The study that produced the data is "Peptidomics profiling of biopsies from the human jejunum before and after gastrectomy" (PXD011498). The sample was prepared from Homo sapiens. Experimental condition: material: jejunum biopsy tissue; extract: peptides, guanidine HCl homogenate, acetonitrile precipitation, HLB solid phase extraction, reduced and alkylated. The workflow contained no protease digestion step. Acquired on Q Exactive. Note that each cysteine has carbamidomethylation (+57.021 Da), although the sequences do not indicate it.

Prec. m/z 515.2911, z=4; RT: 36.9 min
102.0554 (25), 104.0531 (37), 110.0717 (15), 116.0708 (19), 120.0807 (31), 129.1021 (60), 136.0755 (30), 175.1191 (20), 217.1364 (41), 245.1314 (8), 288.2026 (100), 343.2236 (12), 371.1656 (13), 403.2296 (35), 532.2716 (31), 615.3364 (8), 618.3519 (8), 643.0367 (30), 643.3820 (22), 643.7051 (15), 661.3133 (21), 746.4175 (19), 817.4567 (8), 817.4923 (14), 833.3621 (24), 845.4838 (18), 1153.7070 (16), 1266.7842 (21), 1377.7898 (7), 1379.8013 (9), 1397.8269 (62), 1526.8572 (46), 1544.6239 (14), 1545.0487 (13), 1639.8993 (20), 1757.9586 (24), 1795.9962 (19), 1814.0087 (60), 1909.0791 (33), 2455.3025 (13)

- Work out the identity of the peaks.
  102.0554 [immonium E], 104.0531 [immonium M], 175.1191 [y1], 217.1364 [a2], 245.1314 [b2], 288.2026 [y2], 403.2296 [y3], 532.2716 [y4], 643.0367 [y16^3+], 661.3133 [y5], 833.3621 [y7], 1397.8269 [b12], 1526.8572 [b13], 1795.9962 [y15-H2O], 1814.0087 [y15], 1909.0791 [y16-H2O]

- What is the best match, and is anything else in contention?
  * MLLRIKKTIQGDEEDLR, probability 99%

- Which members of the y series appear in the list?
  y1, y2, y3, y4, y5, y7, y15 and y16.